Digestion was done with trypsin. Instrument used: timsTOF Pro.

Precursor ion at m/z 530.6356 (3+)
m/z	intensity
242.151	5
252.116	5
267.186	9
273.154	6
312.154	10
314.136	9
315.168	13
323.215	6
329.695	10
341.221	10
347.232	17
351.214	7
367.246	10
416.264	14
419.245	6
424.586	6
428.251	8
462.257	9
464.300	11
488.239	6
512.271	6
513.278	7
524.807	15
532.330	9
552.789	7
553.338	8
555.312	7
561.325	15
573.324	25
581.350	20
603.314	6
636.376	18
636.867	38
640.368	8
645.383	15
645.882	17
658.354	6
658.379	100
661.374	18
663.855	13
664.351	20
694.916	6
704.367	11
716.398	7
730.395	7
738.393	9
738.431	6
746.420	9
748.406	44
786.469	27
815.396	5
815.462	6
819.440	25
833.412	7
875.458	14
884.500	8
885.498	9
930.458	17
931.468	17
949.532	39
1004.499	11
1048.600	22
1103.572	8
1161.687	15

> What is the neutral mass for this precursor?
Computed: 1588.885 Da. Method: (m/z − 1.00728) × 3.

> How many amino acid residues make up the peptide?
15 amino acid residues.

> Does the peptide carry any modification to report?
None.

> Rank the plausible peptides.
GGSVQIVYKPVDLSK [firm]

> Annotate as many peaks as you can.
int QI 242.151
int PVD 312.154
int SVQ 315.168
y6^2 329.695
int VQI 341.221
y3 347.232
int SVQI 428.251
y4 462.257
int PVDLS 512.271
y9^2 524.807
y5 561.325
y10^2 581.350
y11-H2O^2 636.376
y11-NH3^2 636.867
y6-H2O 640.368
y11^2 645.383
y11^2 iso1 645.882
y6 658.379
y12^2 694.916
y13^2 738.431
y7 786.469
y8 949.532
y9 1048.600
y10 1161.687

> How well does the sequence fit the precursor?
The error is +1.6 ppm relative to the theoretical m/z of 530.6348.

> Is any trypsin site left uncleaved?
Missed sites: 0.

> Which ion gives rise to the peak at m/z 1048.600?
The identity of the m/z 1048.600 peak is y9: the last 9 residues (VYKPVDLSK), charge 1+.

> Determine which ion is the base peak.
m/z 658.379: y6, the last 6 residues (PVDLSK), charge 1+.